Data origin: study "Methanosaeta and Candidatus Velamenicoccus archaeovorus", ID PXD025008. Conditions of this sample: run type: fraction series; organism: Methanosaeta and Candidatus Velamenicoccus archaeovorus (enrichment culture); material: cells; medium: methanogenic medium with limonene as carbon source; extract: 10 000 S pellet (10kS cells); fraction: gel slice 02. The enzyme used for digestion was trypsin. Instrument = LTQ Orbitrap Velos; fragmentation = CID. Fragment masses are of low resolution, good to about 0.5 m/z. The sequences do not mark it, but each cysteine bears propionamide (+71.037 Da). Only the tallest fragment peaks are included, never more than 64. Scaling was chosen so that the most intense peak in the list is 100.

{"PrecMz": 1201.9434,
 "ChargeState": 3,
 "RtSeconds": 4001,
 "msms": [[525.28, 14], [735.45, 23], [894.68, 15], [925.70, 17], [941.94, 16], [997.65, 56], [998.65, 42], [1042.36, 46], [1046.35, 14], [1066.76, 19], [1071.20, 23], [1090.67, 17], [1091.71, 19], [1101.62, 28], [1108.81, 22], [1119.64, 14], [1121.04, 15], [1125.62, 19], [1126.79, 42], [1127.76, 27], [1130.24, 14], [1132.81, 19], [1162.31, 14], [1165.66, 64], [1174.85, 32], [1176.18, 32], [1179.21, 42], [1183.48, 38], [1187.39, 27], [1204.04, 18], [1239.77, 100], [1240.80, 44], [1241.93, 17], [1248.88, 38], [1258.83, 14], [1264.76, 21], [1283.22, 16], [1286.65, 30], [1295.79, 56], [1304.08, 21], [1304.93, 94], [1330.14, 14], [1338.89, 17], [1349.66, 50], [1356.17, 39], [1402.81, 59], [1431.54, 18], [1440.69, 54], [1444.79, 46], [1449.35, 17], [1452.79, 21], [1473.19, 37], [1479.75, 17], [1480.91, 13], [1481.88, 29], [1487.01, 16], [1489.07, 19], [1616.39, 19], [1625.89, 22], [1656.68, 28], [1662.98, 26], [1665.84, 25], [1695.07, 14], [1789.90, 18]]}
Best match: VVLVNSNPATIM[+15.9949]TDPQFADATYIEPVTPEVVEK 90%
PTMs: oxidation on M12 | Error: +0.5 ppm | Matched intensity: 36% | Backbone bonds with an ion: 8 of 32 | Stretches of unproven order: V1-N5, S6-A9, T10-I11, M12-T21, P25-T27, P28-K33
Peaks accounted for: y9 997.65 | y10 1126.79 | y11 1239.77 | y12 1402.81 | y22^2 1248.88 | b5 525.28 | b9 894.68 | b11 1108.81 | b21^2 1101.62 | b22^2 1183.48 | b24^2 1304.08 | b27^2 1452.79 | b11-H2O 1090.67 | b11-NH3 1091.71 | b13-H2O 1338.89 | b20-H2O^2 1042.36 | y9 iso1 998.65 | y10 iso1 1127.76 | y11 iso1 1240.80